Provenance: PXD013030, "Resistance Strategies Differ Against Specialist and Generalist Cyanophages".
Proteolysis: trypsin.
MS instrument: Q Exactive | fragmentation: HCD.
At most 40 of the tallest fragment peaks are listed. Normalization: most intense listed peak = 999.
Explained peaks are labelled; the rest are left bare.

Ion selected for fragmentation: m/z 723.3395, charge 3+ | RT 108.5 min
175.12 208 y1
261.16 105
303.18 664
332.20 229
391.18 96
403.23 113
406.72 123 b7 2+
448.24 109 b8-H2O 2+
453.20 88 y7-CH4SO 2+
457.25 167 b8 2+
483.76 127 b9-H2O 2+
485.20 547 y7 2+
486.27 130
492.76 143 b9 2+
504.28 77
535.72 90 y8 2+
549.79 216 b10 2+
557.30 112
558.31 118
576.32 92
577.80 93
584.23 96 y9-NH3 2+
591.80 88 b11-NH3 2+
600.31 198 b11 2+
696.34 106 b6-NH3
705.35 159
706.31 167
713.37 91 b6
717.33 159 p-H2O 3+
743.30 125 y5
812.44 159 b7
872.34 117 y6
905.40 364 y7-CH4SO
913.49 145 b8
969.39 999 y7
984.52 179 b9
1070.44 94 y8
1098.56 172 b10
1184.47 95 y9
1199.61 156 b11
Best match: KGHYLNVTANTPEEM[+15.9949]YER (very strong, 99%)
Modified residues: oxidation on M15 | Theoretical neutral mass: 2167.0004 Da | Precursor mass error: -1.7 ppm | Share of listed intensity explained: 71% | Bonds covered: 9 of 17 | Measured neutral mass: 2166.997 Da